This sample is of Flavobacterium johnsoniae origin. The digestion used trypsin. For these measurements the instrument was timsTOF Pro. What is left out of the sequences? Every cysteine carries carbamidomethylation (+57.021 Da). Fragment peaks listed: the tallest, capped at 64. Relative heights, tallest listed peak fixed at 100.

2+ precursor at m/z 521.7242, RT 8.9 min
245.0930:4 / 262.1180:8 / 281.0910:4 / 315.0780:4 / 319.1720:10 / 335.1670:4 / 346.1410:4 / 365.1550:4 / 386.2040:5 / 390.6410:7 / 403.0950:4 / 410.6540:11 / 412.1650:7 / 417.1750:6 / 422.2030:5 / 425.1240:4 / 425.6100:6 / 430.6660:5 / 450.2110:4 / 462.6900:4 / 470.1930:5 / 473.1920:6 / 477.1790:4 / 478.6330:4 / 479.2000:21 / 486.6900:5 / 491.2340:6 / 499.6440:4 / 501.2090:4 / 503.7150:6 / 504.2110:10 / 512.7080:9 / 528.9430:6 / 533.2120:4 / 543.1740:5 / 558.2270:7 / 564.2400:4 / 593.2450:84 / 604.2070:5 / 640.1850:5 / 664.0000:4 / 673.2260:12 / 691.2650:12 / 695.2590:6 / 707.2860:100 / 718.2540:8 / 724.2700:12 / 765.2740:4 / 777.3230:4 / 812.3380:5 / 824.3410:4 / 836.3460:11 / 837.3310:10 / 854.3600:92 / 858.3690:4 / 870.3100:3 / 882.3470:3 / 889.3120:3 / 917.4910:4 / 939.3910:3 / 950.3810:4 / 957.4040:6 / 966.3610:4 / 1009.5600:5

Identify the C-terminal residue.
Arginine (R).

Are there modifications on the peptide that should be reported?
Negative.

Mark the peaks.
319.1720 (y3); 479.2000 (y4); 593.2450 (y5); 707.2860 (y6); 854.3600 (y7); 564.2400 (b5); 724.2700 (b6); 836.3460 (y7-H2O); 837.3310 (y7-NH3); 262.1180 (int. FN)

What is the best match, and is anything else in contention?
STFNNCGSR - confident